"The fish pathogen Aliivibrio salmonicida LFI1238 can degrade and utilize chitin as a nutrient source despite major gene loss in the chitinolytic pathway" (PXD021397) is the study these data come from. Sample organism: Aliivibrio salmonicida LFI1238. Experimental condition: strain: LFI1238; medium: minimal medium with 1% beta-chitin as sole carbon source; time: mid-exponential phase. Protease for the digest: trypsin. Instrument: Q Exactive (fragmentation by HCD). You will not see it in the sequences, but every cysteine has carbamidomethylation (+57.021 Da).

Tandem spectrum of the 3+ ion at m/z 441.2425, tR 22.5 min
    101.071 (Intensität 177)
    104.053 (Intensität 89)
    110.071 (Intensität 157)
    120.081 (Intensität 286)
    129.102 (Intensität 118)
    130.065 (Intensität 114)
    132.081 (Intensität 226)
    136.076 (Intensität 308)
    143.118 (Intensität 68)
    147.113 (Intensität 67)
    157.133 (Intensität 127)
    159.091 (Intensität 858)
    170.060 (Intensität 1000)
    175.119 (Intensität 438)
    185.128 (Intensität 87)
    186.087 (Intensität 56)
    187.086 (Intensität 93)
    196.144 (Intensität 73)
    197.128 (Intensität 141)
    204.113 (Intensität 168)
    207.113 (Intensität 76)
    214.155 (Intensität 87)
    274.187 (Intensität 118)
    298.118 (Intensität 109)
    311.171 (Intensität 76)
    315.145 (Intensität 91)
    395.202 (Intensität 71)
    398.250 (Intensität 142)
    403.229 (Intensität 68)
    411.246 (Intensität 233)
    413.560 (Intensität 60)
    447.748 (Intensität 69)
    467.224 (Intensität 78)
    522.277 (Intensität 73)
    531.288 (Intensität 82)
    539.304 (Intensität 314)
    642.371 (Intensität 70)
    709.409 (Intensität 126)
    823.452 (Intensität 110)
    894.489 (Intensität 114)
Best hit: WQIANGIQHVR, 0.99
Modifications: none | Calculated monoisotopic mass: 1320.7051 Da | Matched intensity: 48% | Cleavages seen: 8 of 10 | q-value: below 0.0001 | Species: Aliivibrio salmonicida | Precursor neutral mass: 1320.706 Da
Peak assignments:
- imm. W, 159.091
- y1, 175.119
- y4, 539.304
- y3, 411.246
- imm. Q, 101.071
- imm. H, 110.071
- internal IA-CO, 157.133
- y6, 709.409
- y2, 274.187
- y8, 894.489
- y7, 823.452
- b2-NH3, 298.118
- b2, 315.145
- internal IA, 185.128
- y4-NH3, 522.277
- y8++, 447.748
- internal AN, 186.087